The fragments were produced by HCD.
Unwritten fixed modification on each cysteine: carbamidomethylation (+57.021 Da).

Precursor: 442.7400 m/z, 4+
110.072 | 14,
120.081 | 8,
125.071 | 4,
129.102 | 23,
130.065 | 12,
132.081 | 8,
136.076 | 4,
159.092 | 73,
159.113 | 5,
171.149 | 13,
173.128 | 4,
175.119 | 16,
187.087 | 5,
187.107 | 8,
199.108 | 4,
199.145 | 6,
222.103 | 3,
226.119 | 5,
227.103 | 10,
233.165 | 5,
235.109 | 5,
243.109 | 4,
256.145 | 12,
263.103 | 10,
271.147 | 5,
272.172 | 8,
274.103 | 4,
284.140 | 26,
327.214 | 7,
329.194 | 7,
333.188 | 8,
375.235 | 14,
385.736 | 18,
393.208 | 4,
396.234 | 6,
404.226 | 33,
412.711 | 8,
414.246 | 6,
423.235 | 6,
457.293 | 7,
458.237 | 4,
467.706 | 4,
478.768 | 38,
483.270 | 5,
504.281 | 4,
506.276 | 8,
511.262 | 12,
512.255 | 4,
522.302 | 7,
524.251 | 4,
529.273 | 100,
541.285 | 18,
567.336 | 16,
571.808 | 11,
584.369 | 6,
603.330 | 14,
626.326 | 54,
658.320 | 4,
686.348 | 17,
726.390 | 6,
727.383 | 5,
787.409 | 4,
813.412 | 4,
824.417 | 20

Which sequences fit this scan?
RGLSDPWADSVGVRPR
Assignment confidence: 0.90
Not ruled out: none close

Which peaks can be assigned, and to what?
y1 at 175.119; y2 at 272.172; y5 at 584.369; y7^2 at 385.736; y9^2 at 478.768; y10^2 at 571.808; b3 at 327.214; b4 at 414.246; b5 at 529.273; b6 at 626.326; y5-NH3 at 567.336; b4-H2O at 396.234; b5-H2O at 511.262; SV-CO internal at 159.113; SV internal at 187.107; PW-CO internal at 256.145; ADS internal at 274.103; PW internal at 284.140; Imm-W at 159.092

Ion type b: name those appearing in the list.
b3, b4, b5 and b6.

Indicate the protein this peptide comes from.
Thyrotropin-releasing hormone-degrading ectoenzyme (TRHDE, Q9UKU6), residues 58 to 73.

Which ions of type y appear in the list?
y1, y2, y5, y7, y9 and y10.

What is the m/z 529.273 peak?
At m/z 529.273 the ion is b5, which denotes the first 5 residues (RGLSD), charge 1+.